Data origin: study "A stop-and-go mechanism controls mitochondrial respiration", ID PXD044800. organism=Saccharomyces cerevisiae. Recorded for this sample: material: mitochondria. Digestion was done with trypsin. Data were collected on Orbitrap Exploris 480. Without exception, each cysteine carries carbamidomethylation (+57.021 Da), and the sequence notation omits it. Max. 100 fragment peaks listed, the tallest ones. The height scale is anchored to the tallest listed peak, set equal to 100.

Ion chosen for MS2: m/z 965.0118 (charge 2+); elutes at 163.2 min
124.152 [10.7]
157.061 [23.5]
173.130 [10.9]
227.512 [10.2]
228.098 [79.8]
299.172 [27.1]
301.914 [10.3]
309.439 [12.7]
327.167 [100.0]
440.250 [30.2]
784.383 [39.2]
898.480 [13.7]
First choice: (+27.99)-QAVITNELVDIITGASSLG (possible, 40%)
What each peak is:
b3: 327.167
b2: 228.098
b7: 784.383
b4: 440.250
a3: 299.172
b1: 157.061